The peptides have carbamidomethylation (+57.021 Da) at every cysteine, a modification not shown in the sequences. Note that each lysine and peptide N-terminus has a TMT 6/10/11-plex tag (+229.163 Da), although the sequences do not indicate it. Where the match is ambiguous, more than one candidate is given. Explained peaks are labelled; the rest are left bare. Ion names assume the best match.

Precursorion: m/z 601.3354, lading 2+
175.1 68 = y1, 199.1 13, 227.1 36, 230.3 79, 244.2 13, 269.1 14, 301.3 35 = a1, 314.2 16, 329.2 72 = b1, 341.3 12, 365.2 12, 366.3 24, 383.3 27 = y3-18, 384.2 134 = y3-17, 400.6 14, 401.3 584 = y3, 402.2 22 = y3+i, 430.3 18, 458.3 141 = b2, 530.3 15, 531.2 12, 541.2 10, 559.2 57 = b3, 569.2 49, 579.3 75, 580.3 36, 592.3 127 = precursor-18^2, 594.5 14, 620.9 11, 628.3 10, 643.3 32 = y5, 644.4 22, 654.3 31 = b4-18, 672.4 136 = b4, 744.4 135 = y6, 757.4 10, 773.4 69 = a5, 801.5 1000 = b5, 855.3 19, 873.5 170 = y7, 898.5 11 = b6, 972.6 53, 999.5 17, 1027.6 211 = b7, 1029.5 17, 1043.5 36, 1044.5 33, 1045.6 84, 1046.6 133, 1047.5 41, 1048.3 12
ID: VETLEPER
Match confidence: 0.99
Chemical formula: C49[13C]4H89N12[15N]O18
Monoisotopic mass: 1200.6553 Da
Precursor mass error: +0.8 ppm
Share of listed intensity explained: 76%
Bonds covered: 7 of 7
Protein: COP9 signalosome complex subunit 6 (PAPYR_9904, A0ABQ8U741)
Organism: Paratrimastix pyriformis
Stretches of unproven order: none

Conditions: Organism of origin: Paratrimastix pyriformis. Recorded for this sample: material: cells; tmt channels: differential centrifugation subcellular fractions (LOPIT). Digest: trypsin. Measured on Orbitrap Fusion (CID). MS2 resolution: low (0.5 m/z tolerance).